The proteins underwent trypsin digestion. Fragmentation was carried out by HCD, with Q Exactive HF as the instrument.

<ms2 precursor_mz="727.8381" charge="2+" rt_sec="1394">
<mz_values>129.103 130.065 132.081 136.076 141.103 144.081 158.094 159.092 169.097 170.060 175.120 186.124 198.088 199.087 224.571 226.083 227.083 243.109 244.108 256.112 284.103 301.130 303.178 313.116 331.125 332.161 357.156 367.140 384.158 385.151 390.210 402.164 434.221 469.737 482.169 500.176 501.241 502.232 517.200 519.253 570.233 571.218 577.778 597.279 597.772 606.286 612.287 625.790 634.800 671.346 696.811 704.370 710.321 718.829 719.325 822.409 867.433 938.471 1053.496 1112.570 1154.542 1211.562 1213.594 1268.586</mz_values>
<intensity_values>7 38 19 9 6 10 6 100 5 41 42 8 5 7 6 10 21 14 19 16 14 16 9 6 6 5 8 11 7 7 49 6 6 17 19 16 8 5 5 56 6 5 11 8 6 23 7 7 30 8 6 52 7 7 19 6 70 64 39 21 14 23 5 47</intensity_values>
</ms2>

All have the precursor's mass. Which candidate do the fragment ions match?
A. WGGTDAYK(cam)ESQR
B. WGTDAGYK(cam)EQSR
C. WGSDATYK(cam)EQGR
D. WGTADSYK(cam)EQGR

Final answer: A, WGGTDAYK(cam)ESQR.

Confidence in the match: fairly confident
Matched peaks:
136.08  immonium Y
158.09  y1-NH3
159.09  immonium W
175.12  y1
244.11  b2
301.13  b3
303.18  y2
331.13  internal GGTD
390.21  y3
434.22  y6^2
469.74  y7^2
501.24  y4-H2O
502.23  y4-NH3
517.20  b5
519.25  y4
570.23  b6-H2O
577.78  y9^2
597.28  y10-H2O^2
597.77  y10-NH3^2
606.29  y10^2
625.79  y11-H2O^2
634.80  y11^2
704.37  y5
718.83  p-H2O^2
719.33  p-NH3^2
867.43  y6
938.47  y7
1053.50  y8
1154.54  y9
1211.56  y10
1268.59  y11